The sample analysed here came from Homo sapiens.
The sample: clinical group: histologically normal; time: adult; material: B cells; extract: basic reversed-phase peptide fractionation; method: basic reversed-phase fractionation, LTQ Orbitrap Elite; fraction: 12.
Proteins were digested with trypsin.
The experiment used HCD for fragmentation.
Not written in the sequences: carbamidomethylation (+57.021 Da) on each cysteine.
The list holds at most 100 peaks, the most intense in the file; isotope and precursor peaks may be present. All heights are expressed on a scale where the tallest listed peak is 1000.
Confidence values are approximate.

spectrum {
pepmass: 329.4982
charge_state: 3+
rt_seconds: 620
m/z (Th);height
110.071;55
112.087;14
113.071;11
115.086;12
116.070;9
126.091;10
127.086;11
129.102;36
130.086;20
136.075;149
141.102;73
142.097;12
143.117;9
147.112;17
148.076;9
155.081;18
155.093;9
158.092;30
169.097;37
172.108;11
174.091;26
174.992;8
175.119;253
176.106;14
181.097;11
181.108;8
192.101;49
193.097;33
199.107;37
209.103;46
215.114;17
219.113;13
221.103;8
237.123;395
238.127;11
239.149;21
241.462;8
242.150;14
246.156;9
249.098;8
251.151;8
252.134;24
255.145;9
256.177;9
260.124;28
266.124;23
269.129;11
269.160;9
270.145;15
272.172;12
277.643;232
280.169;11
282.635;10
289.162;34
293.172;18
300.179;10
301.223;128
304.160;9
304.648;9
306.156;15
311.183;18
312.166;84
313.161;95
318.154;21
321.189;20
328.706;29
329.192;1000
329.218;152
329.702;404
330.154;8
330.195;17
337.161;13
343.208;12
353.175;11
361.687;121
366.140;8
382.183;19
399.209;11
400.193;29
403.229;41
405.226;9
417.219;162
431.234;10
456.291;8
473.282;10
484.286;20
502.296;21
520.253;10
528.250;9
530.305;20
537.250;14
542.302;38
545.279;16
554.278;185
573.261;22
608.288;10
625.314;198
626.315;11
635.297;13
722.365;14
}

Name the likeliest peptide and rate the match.
  TYPAHQNR - 99%

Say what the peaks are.
175.12 -> y1 | 289.16 -> y2 | 417.22 -> y3 | 554.28 -> y4 | 277.64 -> y4++ | 625.31 -> y5 | 313.16 -> y5++ | 722.37 -> y6 | 361.69 -> y6++ | 241.46 -> y6+++ | 158.09 -> y1-NH3 | 399.21 -> y3-H2O | 400.19 -> y3-NH3 | 537.25 -> y4-NH3 | 269.13 -> y4-NH3++ | 608.29 -> y5-NH3 | 304.65 -> y5-NH3++ | 353.18 -> y6-NH3++ | 237.12 -> a2 | 141.10 -> internal PA-CO | 169.10 -> internal PA | 181.11 -> internal AH-CO | 209.10 -> internal AH | 238.13 -> internal HQ-CO | 266.12 -> internal HQ | 306.16 -> internal PAH | 337.16 -> internal AHQ | 110.07 -> H immonium | 112.09 -> R-NH3 immonium | 136.08 -> Y immonium | 626.32 -> y5 M+1